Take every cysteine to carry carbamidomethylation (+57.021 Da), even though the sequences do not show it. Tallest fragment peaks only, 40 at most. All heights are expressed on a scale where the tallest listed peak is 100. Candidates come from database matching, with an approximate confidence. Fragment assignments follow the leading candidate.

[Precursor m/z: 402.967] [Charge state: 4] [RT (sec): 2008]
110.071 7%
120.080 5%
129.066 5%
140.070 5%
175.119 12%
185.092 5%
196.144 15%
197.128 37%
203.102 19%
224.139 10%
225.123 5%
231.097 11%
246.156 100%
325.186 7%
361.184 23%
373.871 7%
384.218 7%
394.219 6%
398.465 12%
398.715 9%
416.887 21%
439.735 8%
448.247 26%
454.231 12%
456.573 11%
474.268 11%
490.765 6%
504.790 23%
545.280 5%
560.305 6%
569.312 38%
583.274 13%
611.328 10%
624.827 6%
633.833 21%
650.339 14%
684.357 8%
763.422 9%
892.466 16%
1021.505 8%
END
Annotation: y_2 (246.156), y_9^2 (569.312), y_7^2 (448.247), y_8^2 (504.790), y_3 (361.184), y_10^2 (633.833), int(TE-CO) (203.102), b_5-H2O (583.274), y_1 (175.119), parent-H2O^4 (398.465), b_4-H2O (454.231), y_4 (474.268), y_11^3 (456.573), int(TE) (231.097), y_5 (611.328), b_2-H2O (224.139), parent-NH3^4 (398.715), y_7-NH3^2 (439.735), y_11^2 (684.357), immonium H (110.071), b_3-H2O (325.186), y_6^2 (384.218), y_9-H2O^2 (560.305), b_8-H2O^2 (490.765), b_2-NH3 (225.123)
Putative peptide: QLTEEIQRHLDAR, probability 99%
Modified residues: none | Molecular formula: C67H113N23O23 | Bond coverage: 11 of 12 | From protein: Legumain (LGMN, Q99538)

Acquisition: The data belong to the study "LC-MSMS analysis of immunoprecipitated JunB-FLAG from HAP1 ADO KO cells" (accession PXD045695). Taxonomy: Homo sapiens. Flag-Trap immunoprecipitation of JUNB-FLAG, on-bead reduction (DTT), alkylation (chloroacetamide), overnight Arg-C digestion, C18 desalting; nanoLC (Ultimate 3000, EASY-spray) coupled to Orbitrap Eclipse, label-free DDA. Sample conditions: strain: HAP1; material: cells; genotype: ADO knockout, transfected with JUNB-FLAG plasmid; health: chronic myelogenous leukemia derived cell line; treatment: non-targeting control siRNA; dose: 25 nM siRNA; medium: IMDM; extract: JUNB-FLAG immunoprecipitation (Flag-Trap), Arg-C digest. The fragmentation method was HCD, and the measurements were made on Orbitrap Eclipse.